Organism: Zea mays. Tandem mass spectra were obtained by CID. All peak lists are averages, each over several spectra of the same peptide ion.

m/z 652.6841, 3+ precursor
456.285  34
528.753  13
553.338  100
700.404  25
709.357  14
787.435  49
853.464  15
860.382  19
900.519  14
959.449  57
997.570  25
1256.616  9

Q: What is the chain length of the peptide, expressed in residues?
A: Number of residues: 17.

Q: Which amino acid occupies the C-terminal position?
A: R (arginine).

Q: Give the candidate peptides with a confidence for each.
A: SYDPFHLVPLSFPPALR - 99%

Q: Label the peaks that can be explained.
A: 456.285 -> y4, 528.753 -> b9 2+, 553.338 -> y5, 700.404 -> y6, 787.435 -> y7, 853.464 -> y15 2+, 860.382 -> b7, 900.519 -> y8, 959.449 -> b8, 997.570 -> y9, 1256.616 -> b11

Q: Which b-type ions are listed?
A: b7, b8, b9 and b11.

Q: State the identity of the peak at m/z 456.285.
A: For m/z 456.285, the assignment is y4: the last 4 residues (PALR), charge 1+.

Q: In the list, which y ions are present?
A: y4, y5, y6, y7, y8, y9 and y15.